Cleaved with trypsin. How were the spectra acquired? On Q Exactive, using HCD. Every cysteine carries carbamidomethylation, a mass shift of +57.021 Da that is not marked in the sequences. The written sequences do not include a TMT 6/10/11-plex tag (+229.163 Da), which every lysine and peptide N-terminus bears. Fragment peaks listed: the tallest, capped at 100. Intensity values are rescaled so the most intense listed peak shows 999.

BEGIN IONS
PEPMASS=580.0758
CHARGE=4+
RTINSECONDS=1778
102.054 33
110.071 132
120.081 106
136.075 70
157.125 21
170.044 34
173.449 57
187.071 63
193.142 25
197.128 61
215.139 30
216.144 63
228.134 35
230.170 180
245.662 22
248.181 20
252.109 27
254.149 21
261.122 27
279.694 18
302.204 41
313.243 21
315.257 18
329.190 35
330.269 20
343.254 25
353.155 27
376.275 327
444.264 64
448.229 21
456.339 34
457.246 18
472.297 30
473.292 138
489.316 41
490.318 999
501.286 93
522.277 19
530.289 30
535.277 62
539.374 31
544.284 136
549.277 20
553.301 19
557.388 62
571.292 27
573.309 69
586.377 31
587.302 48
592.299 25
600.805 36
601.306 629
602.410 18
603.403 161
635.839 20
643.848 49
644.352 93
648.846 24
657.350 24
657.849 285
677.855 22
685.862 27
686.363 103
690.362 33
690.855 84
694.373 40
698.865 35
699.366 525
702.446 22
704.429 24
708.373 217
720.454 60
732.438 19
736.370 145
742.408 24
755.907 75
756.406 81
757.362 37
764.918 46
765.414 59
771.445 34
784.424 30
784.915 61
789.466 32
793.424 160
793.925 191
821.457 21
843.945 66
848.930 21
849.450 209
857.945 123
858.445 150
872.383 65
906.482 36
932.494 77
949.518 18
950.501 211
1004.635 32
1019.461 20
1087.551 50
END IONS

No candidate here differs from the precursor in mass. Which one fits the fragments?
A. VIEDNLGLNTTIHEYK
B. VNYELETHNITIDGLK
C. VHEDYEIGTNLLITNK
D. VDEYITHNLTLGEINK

D, peptide VDEYITHNLTLGEINK.

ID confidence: firm, 99%
Peak assignments:
- imm E, 102.054
- imm H, 110.071
- imm Y, 136.075
- internal GE, 187.071
- internal IT-H2O, 197.128
- internal IT, 215.139
- internal NL, 228.134
- whole tag, 230.170
- y2++, 245.662
- internal HN, 252.109
- y3++, 302.204
- internal THN, 353.155
- y1, 376.275
- b2, 444.264
- y2-NH3, 473.292
- y2, 490.318
- b7-H2O++, 535.277
- b7++, 544.284
- b3, 573.309
- y3-NH3, 586.377
- b8-H2O++, 592.299
- b8++, 601.306
- y3, 603.403
- b9-H2O++, 648.846
- b9++, 657.849
- b10-H2O++, 699.366
- b10++, 708.373
- y4, 732.438
- b4, 736.370
- b11-H2O++, 755.907
- b11-NH3++, 756.406
- b11++, 764.918
- b11++ 13C, 765.414
- b12-H2O++, 784.424
- b12-NH3++, 784.915
- y5, 789.466
- b12++, 793.424
- b12++ 13C, 793.925
- a5, 821.457
- b5, 849.450
- b13++, 857.945
- b13++ 13C, 858.445
- b6-H2O, 932.494
- b6, 950.501
- b7, 1087.551